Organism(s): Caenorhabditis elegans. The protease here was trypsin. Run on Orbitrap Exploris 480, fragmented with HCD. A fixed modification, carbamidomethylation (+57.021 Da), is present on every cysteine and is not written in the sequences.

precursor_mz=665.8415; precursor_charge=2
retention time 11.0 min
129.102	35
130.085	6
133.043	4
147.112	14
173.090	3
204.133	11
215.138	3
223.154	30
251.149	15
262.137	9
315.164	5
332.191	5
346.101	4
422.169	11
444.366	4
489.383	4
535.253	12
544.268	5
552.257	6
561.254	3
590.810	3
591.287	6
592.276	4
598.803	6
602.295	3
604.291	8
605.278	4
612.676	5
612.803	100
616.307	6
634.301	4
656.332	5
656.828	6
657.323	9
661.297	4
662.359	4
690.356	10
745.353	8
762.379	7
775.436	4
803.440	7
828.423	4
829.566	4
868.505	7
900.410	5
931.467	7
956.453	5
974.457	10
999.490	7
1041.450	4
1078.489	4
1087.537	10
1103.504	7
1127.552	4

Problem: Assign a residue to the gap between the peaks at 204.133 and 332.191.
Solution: Gap of 128.058 observed, consistent with residue mass 128.059 for glutamine (Q).

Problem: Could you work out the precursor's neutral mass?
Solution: 1329.668 Da [(m/z − 1.00728) × 2].

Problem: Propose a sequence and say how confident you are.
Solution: VKGDHDTFVQGK
Probability: 99%

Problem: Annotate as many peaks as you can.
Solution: 147.112 [y1], 204.133 [y2], 332.191 [y3], 931.467 [y8], 1103.504 [y10], 552.257 [y10^2], 616.307 [y11^2], 900.410 [b8], 999.490 [b9], 1127.552 [b10], 129.102 [y1-H2O], 130.085 [y1-NH3], 315.164 [y3-NH3], 662.359 [y6-NH3], 634.301 [b6-H2O], 656.828 [precursor-H2O^2], 657.323 [precursor-NH3^2]